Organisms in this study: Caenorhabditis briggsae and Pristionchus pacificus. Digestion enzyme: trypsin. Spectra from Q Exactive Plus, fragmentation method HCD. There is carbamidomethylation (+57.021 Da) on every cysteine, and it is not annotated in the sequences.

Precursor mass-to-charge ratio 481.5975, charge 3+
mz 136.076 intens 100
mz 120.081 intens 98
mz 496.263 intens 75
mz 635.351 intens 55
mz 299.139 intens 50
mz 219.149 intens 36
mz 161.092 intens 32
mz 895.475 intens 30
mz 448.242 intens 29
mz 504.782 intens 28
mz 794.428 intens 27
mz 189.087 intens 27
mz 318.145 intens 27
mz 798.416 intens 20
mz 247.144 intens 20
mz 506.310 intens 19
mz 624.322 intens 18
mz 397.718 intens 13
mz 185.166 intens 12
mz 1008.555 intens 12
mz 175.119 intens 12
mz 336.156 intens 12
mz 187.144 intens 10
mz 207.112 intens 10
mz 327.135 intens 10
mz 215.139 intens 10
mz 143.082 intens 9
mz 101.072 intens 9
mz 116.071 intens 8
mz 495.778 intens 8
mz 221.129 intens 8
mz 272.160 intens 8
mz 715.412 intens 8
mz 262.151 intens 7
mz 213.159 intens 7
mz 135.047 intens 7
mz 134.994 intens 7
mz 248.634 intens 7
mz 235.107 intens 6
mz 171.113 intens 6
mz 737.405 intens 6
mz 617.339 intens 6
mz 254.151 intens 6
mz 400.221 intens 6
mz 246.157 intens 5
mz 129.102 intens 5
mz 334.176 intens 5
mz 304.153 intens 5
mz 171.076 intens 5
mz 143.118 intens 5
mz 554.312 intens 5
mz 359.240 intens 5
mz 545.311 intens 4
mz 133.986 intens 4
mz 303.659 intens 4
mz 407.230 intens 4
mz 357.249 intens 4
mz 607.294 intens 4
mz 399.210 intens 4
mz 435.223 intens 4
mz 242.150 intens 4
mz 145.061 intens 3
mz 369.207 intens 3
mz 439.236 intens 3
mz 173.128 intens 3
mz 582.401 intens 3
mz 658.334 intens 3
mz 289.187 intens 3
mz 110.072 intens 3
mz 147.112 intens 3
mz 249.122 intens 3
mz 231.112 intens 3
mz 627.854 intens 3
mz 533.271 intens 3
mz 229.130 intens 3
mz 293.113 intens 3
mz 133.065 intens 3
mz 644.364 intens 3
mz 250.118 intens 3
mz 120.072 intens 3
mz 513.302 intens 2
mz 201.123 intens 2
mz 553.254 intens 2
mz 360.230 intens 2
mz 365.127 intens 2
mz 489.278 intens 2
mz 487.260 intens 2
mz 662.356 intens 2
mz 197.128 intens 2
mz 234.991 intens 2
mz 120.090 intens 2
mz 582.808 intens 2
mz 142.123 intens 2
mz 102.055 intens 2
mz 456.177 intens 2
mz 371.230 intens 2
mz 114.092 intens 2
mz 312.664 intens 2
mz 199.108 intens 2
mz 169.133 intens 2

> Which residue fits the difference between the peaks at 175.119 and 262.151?
The gap equals 87.032 and corresponds to serine (S), which has a residue mass of 87.032.

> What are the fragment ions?
175.119 [y1]; 262.151 [y2]; 399.210 [y3]; 496.263 [y4]; 248.634 [y4++]; 624.322 [y5]; 312.664 [y5++]; 737.405 [y6]; 369.207 [y6++]; 794.428 [y7]; 397.718 [y7++]; 895.475 [y8]; 448.242 [y8++]; 1008.555 [y9]; 504.782 [y9++]; 554.312 [y10++]; 627.854 [y11++]; 189.087 [b2]; 336.156 [b3]; 435.223 [b4]; 607.294 [y5-NH3]; 303.659 [y5-H2O++]; 304.153 [y5-NH3++]; 439.236 [y8-H2O++]; 495.778 [y9-H2O++]; 545.311 [y10-H2O++]; 171.076 [b2-H2O]; 318.145 [b3-H2O]; 582.808 [b11-NH3++]; 161.092 [a2]; 407.230 [a4]; 143.118 [internal GL-CO]; 171.113 [internal GL]; 185.166 [internal VL-CO]; 187.144 [internal LT-CO]; 197.128 [internal LT-H2O]; 207.112 [internal SF-CO]; 213.159 [internal VL]; 215.139 [internal LT]; 219.149 [internal FV-CO]; 235.107 [internal SF]; 242.150 [internal LQ]; 247.144 [internal FV]; 254.151 [internal LTG-H2O]; 272.160 [internal LTG]; 334.176 [internal SFV]; 360.230 [internal FVL]; 371.230 [internal VLTG]; 400.221 [internal TGLQ]; 101.072 [immonium Q]; 110.072 [immonium H]; 120.081 [immonium F]

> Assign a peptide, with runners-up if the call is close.
TSFVLTGLQPHSR (almost certain, 99%)
Another precursor seems to contribute: YYEFLAR, 2+, precursor 481.24. Ions: 246.157 [y2]; 327.135 [b2]; 359.240 [y3]; 456.177 [b3]; 506.310 [y4]; 635.351 [y5]; 798.416 [y6]